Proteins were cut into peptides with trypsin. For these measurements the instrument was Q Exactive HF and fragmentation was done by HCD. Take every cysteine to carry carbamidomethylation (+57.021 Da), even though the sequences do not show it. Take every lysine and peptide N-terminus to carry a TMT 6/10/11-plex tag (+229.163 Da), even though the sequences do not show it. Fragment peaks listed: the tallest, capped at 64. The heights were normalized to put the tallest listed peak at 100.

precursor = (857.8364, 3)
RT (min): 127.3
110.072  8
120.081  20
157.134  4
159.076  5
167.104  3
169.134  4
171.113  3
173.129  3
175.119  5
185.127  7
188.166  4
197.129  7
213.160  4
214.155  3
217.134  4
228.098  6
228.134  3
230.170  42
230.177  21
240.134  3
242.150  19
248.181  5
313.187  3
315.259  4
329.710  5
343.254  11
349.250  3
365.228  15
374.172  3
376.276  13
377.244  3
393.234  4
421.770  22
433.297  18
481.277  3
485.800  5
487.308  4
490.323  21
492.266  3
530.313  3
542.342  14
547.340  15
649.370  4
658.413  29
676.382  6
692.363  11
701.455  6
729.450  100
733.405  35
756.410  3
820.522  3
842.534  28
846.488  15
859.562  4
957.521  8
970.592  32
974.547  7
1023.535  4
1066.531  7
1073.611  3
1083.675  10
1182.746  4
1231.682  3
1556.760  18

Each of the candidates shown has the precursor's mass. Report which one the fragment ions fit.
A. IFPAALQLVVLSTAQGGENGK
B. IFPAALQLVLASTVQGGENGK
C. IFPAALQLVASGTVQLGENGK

C

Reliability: near certain
Ions assigned: 729.450 b5, 230.170 cleaved tag, 733.405 y5, 970.592 b7, 658.413 b4, 842.534 b6, 490.323 b2, 120.081 imm F, 242.150 LQ internal, 433.297 y2, 846.488 y6, 547.340 y3, 376.276 y1, 343.254 b1, 1083.675 b8, 957.521 y7-NH3, 974.547 y7, 185.127 AL internal, 701.455 a5, 676.382 y4, 159.076 AS internal, 1182.746 b9, 213.160 LV internal, 315.259 a1, 157.134 AL-CO internal, 1073.611 y8, 171.113 VA internal, 1231.682 y10, 228.134 VQ internal, 214.155 LQ-CO internal, 481.277 PAALQ internal, 313.187 ALQ internal, 240.134 PAA internal, 530.313 y3-NH3